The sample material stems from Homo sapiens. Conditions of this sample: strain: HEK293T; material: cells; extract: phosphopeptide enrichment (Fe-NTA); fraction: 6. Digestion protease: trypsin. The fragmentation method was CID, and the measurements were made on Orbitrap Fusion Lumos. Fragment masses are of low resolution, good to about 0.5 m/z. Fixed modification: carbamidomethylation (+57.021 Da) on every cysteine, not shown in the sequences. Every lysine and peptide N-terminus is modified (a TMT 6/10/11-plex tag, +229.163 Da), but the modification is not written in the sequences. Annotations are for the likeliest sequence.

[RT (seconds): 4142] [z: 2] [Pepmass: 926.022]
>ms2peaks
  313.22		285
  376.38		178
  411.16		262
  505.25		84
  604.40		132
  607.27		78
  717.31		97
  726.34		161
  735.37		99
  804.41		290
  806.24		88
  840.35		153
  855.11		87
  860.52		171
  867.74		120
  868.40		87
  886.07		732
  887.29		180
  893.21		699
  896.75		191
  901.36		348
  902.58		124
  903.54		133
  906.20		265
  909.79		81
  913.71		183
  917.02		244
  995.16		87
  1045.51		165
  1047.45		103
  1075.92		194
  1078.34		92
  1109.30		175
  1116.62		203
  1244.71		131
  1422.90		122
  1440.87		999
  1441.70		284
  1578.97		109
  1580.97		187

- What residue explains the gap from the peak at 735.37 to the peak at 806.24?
  The peaks are 70.87 apart, matching alanine (A) with residue mass 71.04.

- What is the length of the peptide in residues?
  Number of residues: 13.

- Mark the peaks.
  y1 at 376.38, y2 at 505.25, y3 at 604.40, y5 at 804.41, y6 at 903.54, y8 at 1045.51, y9 at 1116.62, y10 at 1244.71, y12 at 1440.87, b1 at 411.16, b3 at 607.27, b4 at 735.37, b5 at 806.24, b8 at 1047.45, y12-H2O at 1422.90, b4-H2O at 717.31, parent-H2O++ at 917.02, y12 13C at 1441.70

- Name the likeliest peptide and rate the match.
  1. T[Phospho]PVQAAAVSIVEK	very strong